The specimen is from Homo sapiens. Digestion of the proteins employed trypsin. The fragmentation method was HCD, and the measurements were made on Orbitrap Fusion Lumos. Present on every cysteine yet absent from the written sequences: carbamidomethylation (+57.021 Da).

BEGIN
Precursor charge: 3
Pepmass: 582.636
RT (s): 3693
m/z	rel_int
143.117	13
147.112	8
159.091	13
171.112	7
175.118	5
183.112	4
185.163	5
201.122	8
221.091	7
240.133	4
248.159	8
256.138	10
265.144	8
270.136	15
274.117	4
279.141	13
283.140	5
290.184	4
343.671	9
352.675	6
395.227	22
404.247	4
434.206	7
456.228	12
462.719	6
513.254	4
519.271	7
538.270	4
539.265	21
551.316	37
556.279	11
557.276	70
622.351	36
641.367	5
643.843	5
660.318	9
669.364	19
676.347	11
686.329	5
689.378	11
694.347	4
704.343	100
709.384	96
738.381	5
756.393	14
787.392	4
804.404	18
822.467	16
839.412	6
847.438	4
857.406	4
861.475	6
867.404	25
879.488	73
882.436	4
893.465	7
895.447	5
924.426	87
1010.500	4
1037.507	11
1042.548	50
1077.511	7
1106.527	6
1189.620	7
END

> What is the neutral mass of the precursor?
The value is 1744.886 Da, the product of (m/z − 1.00728) and 3.

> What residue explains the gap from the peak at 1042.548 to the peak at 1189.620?
The step is 147.072; phenylalanine (F) has residue mass 147.068 and matches it.

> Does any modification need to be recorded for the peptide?
None.

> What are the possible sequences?
RANNTFYGLSAGVFTK (99%)

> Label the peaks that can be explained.
int GL-CO 143.117, y1 147.112, int GL 171.112, int LS-H2O 183.112, int LS 201.122, int YG 221.091, y2 248.159, b5-H2O^2 270.136, b5^2 279.141, b6-H2O^2 343.671, b6^2 352.675, y3 395.227, b7^2 434.206, b4 456.228, b8^2 462.719, b5-H2O 539.265, y5 551.316, b5 557.276, y6 622.351, a6 676.347, b6-H2O 686.329, y13-NH3^2 694.347, b6 704.343, y7 709.384, y8 822.467, a7 839.412, y9-H2O 861.475, b7 867.404, y9 879.488, b8 924.426, b9 1037.507, y10 1042.548, b10-H2O 1106.527, y11 1189.620

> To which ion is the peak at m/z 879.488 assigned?
It is y9 at m/z 879.488: the last 9 residues (GLSAGVFTK), charge 1+.

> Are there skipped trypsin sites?
1, C-terminal to R1.

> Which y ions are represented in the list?
y1, y2, y3, y5, y6, y7, y8, y9, y10 and y11.